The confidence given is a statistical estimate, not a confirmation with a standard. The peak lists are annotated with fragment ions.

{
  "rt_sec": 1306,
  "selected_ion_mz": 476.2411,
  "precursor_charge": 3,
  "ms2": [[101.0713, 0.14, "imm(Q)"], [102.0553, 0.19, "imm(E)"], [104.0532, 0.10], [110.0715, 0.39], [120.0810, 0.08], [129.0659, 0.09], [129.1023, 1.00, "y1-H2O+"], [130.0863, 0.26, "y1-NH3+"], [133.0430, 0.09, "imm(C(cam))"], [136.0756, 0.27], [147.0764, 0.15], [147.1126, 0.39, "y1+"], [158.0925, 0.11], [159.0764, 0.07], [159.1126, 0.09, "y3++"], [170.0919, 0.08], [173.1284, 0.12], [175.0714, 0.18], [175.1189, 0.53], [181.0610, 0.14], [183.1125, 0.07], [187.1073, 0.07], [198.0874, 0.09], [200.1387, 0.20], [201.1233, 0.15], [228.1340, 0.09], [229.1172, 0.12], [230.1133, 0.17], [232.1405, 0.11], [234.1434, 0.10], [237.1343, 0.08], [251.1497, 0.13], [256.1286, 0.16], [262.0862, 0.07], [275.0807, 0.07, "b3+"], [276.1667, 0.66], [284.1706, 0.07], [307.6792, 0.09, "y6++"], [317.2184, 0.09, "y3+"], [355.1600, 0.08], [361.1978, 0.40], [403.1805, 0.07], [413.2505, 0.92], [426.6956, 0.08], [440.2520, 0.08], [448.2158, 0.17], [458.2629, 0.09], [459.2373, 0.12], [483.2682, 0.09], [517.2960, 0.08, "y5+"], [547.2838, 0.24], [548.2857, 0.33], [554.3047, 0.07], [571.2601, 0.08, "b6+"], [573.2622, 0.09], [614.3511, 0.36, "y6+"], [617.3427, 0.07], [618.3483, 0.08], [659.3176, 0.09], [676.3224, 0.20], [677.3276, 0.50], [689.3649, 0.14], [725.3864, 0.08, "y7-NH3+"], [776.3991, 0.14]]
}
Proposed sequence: GGC(+57.02)KPANQPAEGLK
Reliability: high
Modifications: carbamidomethylation on C3
Intensity explained: 26%
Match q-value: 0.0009
Protein match: G protein-regulated inducer of neurite outgrowth 3 (Gprin3, Q8BWS5)
Organism: Mus musculus
Order not shown by the fragments: G1-C3, K4-A6, N7-Q8, A10-E11, G12-L13

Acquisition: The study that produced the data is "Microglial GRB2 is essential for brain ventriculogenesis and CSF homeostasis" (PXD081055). Sample from Mus musculus. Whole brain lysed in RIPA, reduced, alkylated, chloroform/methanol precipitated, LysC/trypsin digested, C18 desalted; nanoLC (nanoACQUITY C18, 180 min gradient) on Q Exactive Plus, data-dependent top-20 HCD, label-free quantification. Sample details: material: whole brain; genotype: microglia-specific Grb2 knockout (Cx3cr1-Cre Grb2 fl/fl); health: hydrocephalus. Protein cleavage by trypsin. How were the spectra acquired? On Q Exactive Plus, using HCD.